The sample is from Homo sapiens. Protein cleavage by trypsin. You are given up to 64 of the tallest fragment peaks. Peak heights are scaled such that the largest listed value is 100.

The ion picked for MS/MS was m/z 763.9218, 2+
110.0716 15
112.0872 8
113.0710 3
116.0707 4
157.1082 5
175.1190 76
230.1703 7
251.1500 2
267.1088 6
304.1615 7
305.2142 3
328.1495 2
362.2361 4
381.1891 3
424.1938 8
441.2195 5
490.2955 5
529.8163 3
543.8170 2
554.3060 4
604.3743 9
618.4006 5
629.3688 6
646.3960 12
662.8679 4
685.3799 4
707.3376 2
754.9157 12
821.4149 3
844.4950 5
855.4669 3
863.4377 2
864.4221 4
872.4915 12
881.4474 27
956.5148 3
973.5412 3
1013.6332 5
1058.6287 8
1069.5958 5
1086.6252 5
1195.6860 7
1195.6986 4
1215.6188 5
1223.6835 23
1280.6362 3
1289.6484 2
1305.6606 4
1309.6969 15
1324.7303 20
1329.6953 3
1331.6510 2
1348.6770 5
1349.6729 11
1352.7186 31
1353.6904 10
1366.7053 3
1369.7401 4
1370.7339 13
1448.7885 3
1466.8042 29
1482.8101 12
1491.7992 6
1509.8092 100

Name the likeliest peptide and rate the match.
[TMTpro]-GQRPETLHER
Conf.: 99%

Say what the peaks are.
imm H at 110.0716 | imm R-NH3 at 112.0872 | y1-H2O at 157.1082 | y1 at 175.1190 | internal LH at 251.1500 | internal HE at 267.1088 | y2 at 304.1615 | tag ion at 305.2142 | internal PET at 328.1495 | b1 at 362.2361 | y3-NH3 at 424.1938 | y3 at 441.2195 | b2 at 490.2955 | b7^2 at 543.8170 | y4 at 554.3060 | a3 at 618.4006 | b3-NH3 at 629.3688 | b3 at 646.3960 | internal PETLHE at 707.3376 | parent-H2O^2 at 754.9157 | a5 at 844.4950 | b5-NH3 at 855.4669 | y7-H2O at 863.4377 | y7-NH3 at 864.4221 | b5 at 872.4915 | y7 at 881.4474 | b6-NH3 at 956.5148 | b6 at 973.5412 | a7 at 1058.6287 | b7-NH3 at 1069.5958 | b7 at 1086.6252 | a8 at 1195.6860 | b8 at 1223.6835 | a9 at 1324.7303 | b9 at 1352.7186

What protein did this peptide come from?
Sigma intracellular receptor 2 (TMEM97, Q5BJF2), residues 131 to 140.

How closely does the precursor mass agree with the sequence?
The theoretical value, m/z 763.9216, yields a relative error of +0.3 ppm.

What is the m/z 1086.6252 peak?
m/z 1086.6252: b7, the first 7 residues (GQRPETL), charge 1+.